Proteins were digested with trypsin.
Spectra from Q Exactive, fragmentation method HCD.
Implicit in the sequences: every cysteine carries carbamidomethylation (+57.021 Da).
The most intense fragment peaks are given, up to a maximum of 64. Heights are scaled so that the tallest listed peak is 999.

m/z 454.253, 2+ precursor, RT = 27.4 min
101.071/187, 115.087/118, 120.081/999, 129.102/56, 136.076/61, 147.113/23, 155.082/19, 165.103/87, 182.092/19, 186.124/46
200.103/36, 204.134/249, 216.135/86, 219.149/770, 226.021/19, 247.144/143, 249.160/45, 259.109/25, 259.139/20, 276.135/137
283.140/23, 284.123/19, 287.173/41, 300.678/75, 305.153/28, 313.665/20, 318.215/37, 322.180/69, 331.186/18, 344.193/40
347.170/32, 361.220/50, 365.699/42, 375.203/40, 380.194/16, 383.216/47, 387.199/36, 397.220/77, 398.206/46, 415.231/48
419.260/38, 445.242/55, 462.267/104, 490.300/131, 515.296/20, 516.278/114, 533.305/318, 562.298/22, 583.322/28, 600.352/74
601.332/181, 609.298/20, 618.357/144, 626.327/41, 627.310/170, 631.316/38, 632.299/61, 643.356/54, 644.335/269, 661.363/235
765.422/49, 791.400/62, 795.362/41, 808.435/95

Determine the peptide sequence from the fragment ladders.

Precursor at m/z 454.253 and 2+, hence neutral mass 906.491 Da.

From a start of water plus a proton (19.018), the y ions read from the C-terminal end:
y1 147.113: +128.095 = K
y2 204.134: +57.021 = G
y3 361.220: +157.086 = R(+0.98)
y4 462.267: +101.047 = T
y5 533.305: +71.038 = A
y6 661.363: +128.058 = Q
y7 808.435: +147.072 = F
Step from the last y ion to MH+: 99.06 = V

From the N-terminus, the b series, with one proton (1.007) as its origin:
b2 247.144: +246.137 = a gap that may be F + V (this step gives no order)
b3 375.203: +128.059 = Q

Record: peptide VFQATR(cit)GK, matched; mass 906.492 Da, calculated.

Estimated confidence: fairly confident, 90%
Fragment ions: 147.113 -> y1 +K; 204.134 -> y2 +G; 361.220 -> y3 +R(cit); 462.267 -> y4 +T; 533.305 -> y5 +A; 661.363 -> y6 +Q; 331.186 -> y6++; 808.435 -> y7 +F; 247.144 -> b2 +VF; 375.203 -> b3 +Q; 129.102 -> y1-H2O; 186.124 -> y2-H2O; 344.193 -> y3-NH3; 515.296 -> y5-H2O; 516.278 -> y5-NH3; 643.356 -> y6-H2O; 644.335 -> y6-NH3; 322.180 -> y6-H2O++; 791.400 -> y7-NH3; 219.149 -> a2; 200.103 -> int. QA; 259.139 -> int. TR(cit); 276.135 -> int. FQ; 347.170 -> int. FQA; 387.199 -> int. ATR(cit)G; 101.071 -> Q immonium; 120.081 -> F immonium